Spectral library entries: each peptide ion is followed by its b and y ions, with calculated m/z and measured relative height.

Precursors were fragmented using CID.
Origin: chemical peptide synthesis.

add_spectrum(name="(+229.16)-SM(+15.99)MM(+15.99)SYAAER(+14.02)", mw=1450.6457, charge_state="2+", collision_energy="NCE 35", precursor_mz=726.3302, data=[
    (317.2022, 22, "b1"),
    (318.1772, 7, "y2"),
    (355.6770, 2, "y6^2"),
    (389.2143, 7, "y3"),
    (429.1947, 5, "y7^2"),
    (460.2514, 10, "y4"),
    (464.2376, 15, "b2"),
    (494.7150, 1, "y8^2"),
    (568.2327, 9, "y9^2"),
    (595.2781, 17, "b3"),
    (623.3148, 16, "y5"),
    (710.3468, 44, "y6"),
    (742.3135, 13, "b4"),
    (829.3455, 16, "b5"),
    (857.3822, 14, "y7"),
    (988.4227, 14, "y8"),
    (992.4089, 21, "b6"),
    (1063.4460, 26, "b7"),
    (1134.4832, 27, "b8"),
    (1135.4580, 57, "y9"),
    (1263.5258, 100, "b9")
])

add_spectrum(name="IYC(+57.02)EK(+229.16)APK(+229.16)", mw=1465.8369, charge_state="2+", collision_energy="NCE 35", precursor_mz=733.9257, data=[
    (277.1547, 1, "b2"),
    (376.2757, 28, "y1"),
    (437.1853, 3, "b3"),
    (451.3154, 62, "y4^2"),
    (462.2466, 2, "b5^2"),
    (473.3285, 100, "y2"),
    (497.7651, 5, "b6^2"),
    (515.8367, 16, "y5^2"),
    (544.3656, 28, "y3"),
    (546.2915, 6, "b7^2"),
    (566.2279, 5, "b4"),
    (595.8520, 93, "y6^2"),
    (677.3837, 44, "y7^2"),
    (901.6235, 10, "y4"),
    (923.4858, 41, "b5"),
    (994.5229, 77, "b6"),
    (1030.6661, 8, "y5"),
    (1091.5757, 4, "b7"),
    (1190.6968, 6, "y6"),
    (1353.7601, 1, "y7")
])

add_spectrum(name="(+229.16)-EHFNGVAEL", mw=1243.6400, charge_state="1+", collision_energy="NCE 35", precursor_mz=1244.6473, data=[
    (359.2128, 2, "b1"),
    (496.2717, 16, "b2"),
    (643.3401, 20, "b3"),
    (757.3831, 27, "b4"),
    (814.4045, 34, "b5"),
    (886.4418, 25, "y8"),
    (913.4730, 89, "b6"),
    (984.5101, 54, "b7"),
    (1113.5526, 100, "b8")
])

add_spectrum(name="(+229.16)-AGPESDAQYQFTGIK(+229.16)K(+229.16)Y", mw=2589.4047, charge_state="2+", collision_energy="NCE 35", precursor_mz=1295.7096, data=[
    (539.3391, 9, "y2"),
    (584.3242, 12, "b4"),
    (671.3562, 6, "b5"),
    (721.9422, 3, "y8^2"),
    (786.3831, 100, "b6"),
    (803.4739, 6, "y9^2"),
    (857.4202, 7, "b7"),
    (867.5032, 7, "y10^2"),
    (896.5970, 36, "y3"),
    (903.0217, 39, "y11^2"),
    (960.5352, 13, "y12^2"),
    (985.4788, 27, "b8"),
    (1004.0512, 13, "y13^2"),
    (1009.6810, 12, "y4"),
    (1026.5437, 16, "b15^2"),
    (1066.7025, 36, "y5"),
    (1068.5725, 9, "y14^2"),
    (1117.0989, 22, "y15^2"),
    (1145.6096, 43, "y16^2"),
    (1148.5421, 19, "b9"),
    (1167.7501, 27, "y6"),
    (1205.1727, 78, "b16^2"),
    (1276.6007, 12, "b10"),
    (1314.8186, 21, "y7"),
    (1423.6691, 15, "b11"),
    (1442.8772, 18, "y8"),
    (1524.7168, 7, "b12"),
    (1581.7383, 9, "b13"),
    (1605.9404, 21, "y9"),
    (1694.8224, 19, "b14"),
    (1733.9990, 4, "y10"),
    (1805.0361, 55, "y11"),
    (1920.0631, 3, "y12")
])

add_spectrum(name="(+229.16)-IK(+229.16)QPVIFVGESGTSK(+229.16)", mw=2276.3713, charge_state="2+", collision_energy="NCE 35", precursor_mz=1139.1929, data=[
    (343.2543, 2, "b1"),
    (376.2757, 11, "y1"),
    (463.3078, 14, "y2"),
    (564.3555, 5, "y3"),
    (621.3769, 13, "y4"),
    (642.9258, 5, "b7^2"),
    (692.4600, 4, "b8^2"),
    (700.5121, 47, "b2"),
    (708.4089, 40, "y5"),
    (720.9708, 2, "b9^2"),
    (785.4921, 2, "b10^2"),
    (828.5707, 77, "b3"),
    (837.4515, 8, "y6"),
    (894.4730, 59, "y7"),
    (908.0427, 3, "b13^2"),
    (925.6235, 4, "b4"),
    (951.5587, 4, "b14^2"),
    (968.0694, 43, "y14^2"),
    (993.5414, 26, "y8"),
    (1024.6919, 62, "b5"),
    (1140.6099, 2, "y9"),
    (1253.6938, 30, "y10"),
    (1284.8444, 30, "b7"),
    (1352.7623, 4, "y11"),
    (1383.9128, 40, "b8"),
    (1440.9343, 6, "b9"),
    (1449.8151, 100, "y12"),
    (1569.9769, 32, "b10"),
    (1577.8737, 17, "y13"),
    (1657.0089, 8, "b11"),
    (1714.0304, 3, "b12"),
    (1815.0780, 7, "b13"),
    (1902.1101, 4, "b14"),
    (1935.1316, 10, "y14")
])

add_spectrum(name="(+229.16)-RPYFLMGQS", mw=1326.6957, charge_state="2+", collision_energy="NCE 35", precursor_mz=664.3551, data=[
    (386.2713, 8, "b1"),
    (397.2315, 3, "b4^2"),
    (422.1704, 1, "y4"),
    (453.7736, 7, "b5^2"),
    (519.2938, 11, "b6^2"),
    (535.2545, 1, "y5"),
    (547.8046, 16, "b7^2"),
    (611.8339, 100, "b8^2"),
    (646.3874, 9, "b3"),
    (793.4558, 6, "b4"),
    (906.5399, 11, "b5"),
    (942.4390, 5, "y8"),
    (1037.5803, 12, "b6"),
    (1094.6018, 9, "b7")
])